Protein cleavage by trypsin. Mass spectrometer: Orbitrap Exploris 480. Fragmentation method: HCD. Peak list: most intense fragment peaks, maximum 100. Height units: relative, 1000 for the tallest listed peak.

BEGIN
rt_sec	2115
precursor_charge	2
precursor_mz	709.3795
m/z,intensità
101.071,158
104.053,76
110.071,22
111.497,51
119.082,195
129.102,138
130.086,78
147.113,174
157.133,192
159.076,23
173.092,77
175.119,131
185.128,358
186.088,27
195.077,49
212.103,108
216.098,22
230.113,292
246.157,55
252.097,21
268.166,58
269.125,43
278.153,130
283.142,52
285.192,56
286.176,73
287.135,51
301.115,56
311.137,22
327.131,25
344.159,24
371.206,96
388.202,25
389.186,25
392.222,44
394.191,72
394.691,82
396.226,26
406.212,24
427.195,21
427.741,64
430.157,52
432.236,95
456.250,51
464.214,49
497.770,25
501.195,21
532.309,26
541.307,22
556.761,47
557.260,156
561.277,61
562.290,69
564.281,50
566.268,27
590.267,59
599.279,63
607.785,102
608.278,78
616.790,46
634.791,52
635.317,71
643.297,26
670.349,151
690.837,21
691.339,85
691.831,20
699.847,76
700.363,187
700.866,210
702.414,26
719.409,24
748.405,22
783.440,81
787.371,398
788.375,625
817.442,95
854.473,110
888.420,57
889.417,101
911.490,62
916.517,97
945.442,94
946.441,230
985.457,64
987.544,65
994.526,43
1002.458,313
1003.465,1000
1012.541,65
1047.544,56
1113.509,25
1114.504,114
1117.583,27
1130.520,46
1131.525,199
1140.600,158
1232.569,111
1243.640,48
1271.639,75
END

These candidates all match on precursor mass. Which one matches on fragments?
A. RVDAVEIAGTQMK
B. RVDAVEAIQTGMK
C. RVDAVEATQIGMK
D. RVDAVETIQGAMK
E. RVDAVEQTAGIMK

RVDAVEIAGTQMK, candidate A. b and y ion matches: 19 for A, 12 for B, 9 for C, 11 for D and 9 for E.

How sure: very strong
Fragment ions: 147.113 = y(1) | 278.153 = y(2) | 406.212 = y(3) | 564.281 = y(5) | 635.317 = y(6) | 748.405 = y(7) | 1047.544 = y(10) | 371.206 = b(3) | 541.307 = b(5) | 670.349 = b(6) | 783.440 = b(7) | 392.222 = b(7)++ | 854.473 = b(8) | 427.741 = b(8)++ | 911.490 = b(9) | 456.250 = b(9)++ | 1012.541 = b(10) | 1140.600 = b(11) | 1271.639 = b(12) | 129.102 = y(1)-H2O | 130.086 = y(1)-NH3 | 388.202 = y(3)-H2O | 389.186 = y(3)-NH3 | 1243.640 = y(12)-H2O | 994.526 = b(10)-H2O | 497.770 = b(10)-H2O++ | 562.290 = b(11)-NH3++ | 700.866 = prec-NH3++ | 212.103 = internal-AGT-H2O | 230.113 = internal-AGT | 269.125 = internal-GTQ-H2O | 287.135 = internal-GTQ | 101.071 = imm Q | 104.053 = imm M
Probably co-isolated: LATQGGTPEEWAR (2+), giving 175.119 = y(1) | 185.128 = b(2) | 246.157 = y(2) | 286.176 = b(3) | 432.236 = y(3) | 561.277 = y(4) | 787.371 = y(6) | 888.420 = y(7) | 945.442 = y(8) | 1002.458 = y(9) | 1130.520 = y(10)